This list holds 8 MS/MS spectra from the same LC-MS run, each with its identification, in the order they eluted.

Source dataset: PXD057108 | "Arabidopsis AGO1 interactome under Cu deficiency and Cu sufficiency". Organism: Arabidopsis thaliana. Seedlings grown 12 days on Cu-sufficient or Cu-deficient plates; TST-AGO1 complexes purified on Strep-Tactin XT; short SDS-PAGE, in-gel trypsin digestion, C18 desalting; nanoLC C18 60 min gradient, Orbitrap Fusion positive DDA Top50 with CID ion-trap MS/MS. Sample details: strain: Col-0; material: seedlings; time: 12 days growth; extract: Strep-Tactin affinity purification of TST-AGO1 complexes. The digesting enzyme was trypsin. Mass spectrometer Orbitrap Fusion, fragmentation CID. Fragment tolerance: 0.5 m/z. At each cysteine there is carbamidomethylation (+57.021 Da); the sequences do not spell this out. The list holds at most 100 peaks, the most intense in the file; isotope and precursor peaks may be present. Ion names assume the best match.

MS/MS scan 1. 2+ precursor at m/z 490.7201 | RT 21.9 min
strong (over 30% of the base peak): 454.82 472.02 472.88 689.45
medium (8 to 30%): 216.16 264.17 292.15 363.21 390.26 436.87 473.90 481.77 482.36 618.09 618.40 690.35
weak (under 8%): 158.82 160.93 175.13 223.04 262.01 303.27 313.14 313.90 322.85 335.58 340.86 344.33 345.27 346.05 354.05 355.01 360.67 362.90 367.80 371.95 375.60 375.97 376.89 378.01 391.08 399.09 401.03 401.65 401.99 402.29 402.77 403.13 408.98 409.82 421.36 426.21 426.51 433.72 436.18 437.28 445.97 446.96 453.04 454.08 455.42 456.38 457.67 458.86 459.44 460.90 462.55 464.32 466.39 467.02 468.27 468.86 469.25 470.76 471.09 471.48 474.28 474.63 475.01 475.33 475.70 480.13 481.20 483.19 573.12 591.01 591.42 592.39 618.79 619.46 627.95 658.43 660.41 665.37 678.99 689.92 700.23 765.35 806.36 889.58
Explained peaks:
175.13,y1 +R
390.26,y3 +SQ
618.40,y5 +EV
689.45,y6 +A
292.15,b2 +CM
363.21,b3 +A
591.42,b5 +EV
806.36,b7 +SQ
474.28,b4-H2O
264.17,a2
481.77,precursor-H2O++
391.08,y3 isotope
Peptide call: CMAEVSQR (prob. 90%)

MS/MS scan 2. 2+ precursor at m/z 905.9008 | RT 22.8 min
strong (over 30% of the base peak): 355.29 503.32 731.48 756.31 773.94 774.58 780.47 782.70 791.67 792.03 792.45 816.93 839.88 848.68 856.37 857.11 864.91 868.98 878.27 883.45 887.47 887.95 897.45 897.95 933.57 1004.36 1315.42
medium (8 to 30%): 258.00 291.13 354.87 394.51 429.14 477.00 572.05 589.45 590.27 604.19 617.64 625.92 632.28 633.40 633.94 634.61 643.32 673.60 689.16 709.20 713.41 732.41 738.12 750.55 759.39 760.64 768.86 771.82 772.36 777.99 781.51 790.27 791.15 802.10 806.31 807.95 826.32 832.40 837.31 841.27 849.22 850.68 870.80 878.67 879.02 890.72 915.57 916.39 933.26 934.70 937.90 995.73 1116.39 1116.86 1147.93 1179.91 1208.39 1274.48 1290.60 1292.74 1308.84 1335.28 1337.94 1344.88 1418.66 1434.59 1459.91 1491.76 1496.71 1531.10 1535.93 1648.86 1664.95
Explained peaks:
878.27,y7
1308.84,y11
756.31,y13++ +SD
503.32,b5
632.28,b6 +E
731.48,b7 +V
933.57,b9 +SD
1434.59,b13
1664.95,b15 +TE
1290.60,y11-H2O
713.41,b7-H2O
915.57,b9-H2O
732.41,b7 isotope
934.70,b9 isotope
Peptide call: RGSSDEVSDNCINTEK (prob. 99%)

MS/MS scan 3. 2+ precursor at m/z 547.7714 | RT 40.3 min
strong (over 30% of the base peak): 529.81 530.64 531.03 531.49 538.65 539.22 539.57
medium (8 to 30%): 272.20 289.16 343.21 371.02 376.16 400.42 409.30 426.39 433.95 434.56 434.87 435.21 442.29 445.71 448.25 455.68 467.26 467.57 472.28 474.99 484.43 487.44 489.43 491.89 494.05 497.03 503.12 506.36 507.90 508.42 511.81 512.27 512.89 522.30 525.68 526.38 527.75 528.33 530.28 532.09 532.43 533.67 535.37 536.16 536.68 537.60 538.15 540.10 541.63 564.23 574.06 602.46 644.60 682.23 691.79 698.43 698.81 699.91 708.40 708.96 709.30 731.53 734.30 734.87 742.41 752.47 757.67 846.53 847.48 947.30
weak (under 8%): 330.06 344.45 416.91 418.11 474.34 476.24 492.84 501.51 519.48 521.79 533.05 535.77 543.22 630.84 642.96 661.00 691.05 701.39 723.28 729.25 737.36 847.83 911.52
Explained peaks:
272.20,y2 +PR
343.21,y3 +A
531.49,y5 +GM
731.53,y7 +SL
846.53,y8 +D
947.30,y9 +T
564.23,b5
734.30,b7-H2O
538.65,precursor-H2O++
Peptide call: FTDSLGMAPR (prob. 90%)

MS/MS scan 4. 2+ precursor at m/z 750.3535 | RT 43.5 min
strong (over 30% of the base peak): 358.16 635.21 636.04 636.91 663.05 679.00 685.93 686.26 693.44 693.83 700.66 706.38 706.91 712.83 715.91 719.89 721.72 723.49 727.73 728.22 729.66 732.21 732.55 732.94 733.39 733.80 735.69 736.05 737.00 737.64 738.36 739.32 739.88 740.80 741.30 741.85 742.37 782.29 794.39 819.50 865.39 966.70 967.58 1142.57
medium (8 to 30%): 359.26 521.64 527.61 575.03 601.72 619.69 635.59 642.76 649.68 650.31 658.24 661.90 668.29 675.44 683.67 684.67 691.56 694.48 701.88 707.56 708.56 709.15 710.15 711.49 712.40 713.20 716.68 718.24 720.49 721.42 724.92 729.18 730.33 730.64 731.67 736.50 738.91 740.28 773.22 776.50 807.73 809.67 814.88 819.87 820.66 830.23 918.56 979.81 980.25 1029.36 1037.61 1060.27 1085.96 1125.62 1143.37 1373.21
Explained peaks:
358.16,y3 +NPK
635.21,y5 +NY
706.38,y6 +A
819.50,y7 +L
966.70,y8 +F
1037.61,y9 +A
706.91,y13++
794.39,b8
865.39,b9 +A
1142.57,b11 +NY
776.50,b8-H2O
741.30,precursor-H2O++
359.26,y3 isotope
967.58,y8 isotope
1143.37,b11 isotope
Peptide call: SGACSAFLANYNPK (prob. 98%)

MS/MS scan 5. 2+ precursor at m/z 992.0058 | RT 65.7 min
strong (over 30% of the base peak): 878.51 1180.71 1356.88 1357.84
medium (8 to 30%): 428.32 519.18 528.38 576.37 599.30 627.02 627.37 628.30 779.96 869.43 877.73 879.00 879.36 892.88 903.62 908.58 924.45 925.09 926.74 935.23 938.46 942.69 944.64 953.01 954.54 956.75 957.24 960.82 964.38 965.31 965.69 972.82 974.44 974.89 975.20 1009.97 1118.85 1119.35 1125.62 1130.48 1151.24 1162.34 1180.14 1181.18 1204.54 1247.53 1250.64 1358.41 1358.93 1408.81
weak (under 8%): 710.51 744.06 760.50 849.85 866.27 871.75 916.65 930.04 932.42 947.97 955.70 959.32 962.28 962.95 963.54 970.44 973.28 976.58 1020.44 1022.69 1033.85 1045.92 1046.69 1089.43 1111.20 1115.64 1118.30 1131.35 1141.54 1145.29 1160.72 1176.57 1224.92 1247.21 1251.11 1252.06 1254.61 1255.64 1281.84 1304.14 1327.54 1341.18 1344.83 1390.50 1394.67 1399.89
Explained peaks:
760.50,y7
1160.72,y11
1356.88,y13 +PV
627.37,b5
938.46,b8 +PVD
599.30,a5
528.38,b4 or y5-NH3
Peptide call: FCYGVPVDLTATNISGLR (prob. 90%)

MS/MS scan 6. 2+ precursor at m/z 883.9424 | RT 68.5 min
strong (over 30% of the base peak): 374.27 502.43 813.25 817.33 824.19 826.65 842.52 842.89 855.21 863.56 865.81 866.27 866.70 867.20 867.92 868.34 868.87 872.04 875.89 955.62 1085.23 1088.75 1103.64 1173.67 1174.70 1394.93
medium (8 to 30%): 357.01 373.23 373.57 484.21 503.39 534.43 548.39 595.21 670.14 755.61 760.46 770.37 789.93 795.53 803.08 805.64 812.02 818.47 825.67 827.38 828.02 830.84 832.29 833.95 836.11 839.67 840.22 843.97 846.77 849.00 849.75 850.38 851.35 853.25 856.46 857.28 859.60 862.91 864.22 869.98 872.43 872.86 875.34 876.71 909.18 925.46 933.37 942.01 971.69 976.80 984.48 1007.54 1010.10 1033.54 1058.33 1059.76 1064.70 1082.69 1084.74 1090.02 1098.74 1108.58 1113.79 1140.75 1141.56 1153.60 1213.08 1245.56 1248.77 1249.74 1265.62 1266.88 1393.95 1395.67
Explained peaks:
373.23,y3 +PEK
502.43,y4 +E
842.52,y7 +NLI
955.62,y8 +I
1173.67,y10 +AF
1393.95,y12 +GY
374.27,b3 +CNV
925.46,b8
1265.62,b11 +NLI
1394.93,b12 +E
1248.77,b11-NH3
875.34,precursor-H2O++
503.39,y4 isotope
1249.74,b11-NH3 isotope
Peptide call: CNVGYAFINLIEPEK (prob. 85%)

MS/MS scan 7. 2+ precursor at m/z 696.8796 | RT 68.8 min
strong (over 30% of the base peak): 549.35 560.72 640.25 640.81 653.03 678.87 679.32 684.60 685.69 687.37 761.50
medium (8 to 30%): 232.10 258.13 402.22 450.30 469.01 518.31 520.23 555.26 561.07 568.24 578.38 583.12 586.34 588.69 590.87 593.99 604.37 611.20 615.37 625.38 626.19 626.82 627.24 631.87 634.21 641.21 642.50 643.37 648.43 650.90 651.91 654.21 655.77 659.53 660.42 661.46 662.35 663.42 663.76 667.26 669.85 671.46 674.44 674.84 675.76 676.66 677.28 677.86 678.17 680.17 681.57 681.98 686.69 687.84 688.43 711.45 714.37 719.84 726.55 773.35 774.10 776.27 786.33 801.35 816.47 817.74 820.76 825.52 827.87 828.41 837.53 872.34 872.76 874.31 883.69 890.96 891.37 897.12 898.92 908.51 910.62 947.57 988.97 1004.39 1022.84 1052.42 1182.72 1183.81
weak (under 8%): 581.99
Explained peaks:
232.10,y2 +GR
402.22,y4 +GL
549.35,y5 +F
648.43,y6 +V
761.50,y7 +L
908.51,y8 +F
1182.72,y10 +CN
640.25,y11++ +P
615.37,b5-NH3
604.37,a5
687.37,precursor-H2O++
1183.81,y10 isotope
Peptide call: LPCNFLVFGLGR (prob. 99%)

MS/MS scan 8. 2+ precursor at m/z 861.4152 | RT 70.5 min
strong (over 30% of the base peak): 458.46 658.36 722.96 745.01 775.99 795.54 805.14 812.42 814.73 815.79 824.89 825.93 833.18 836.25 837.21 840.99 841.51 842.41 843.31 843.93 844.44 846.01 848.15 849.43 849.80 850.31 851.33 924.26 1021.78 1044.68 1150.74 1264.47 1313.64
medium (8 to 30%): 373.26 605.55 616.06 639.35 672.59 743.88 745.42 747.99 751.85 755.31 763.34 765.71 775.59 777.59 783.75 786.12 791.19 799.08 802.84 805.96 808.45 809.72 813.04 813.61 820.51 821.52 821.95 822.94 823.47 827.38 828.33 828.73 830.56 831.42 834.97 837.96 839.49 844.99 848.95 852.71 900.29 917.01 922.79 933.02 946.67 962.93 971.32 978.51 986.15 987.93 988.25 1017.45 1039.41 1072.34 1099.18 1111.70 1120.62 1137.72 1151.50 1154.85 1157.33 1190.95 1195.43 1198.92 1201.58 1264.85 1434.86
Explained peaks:
458.46,y4
658.36,y6 +AE
745.42,y7 +S
1021.78,y9 +FE
1150.74,y10 +E
1313.64,y11 +Y
833.18,y14++ +FGF
1264.47,b11
1434.86,b13 +GI
830.56,b7-H2O
852.71,precursor-H2O++
Peptide call: GFGFYEFESAEGILR (prob. 90%)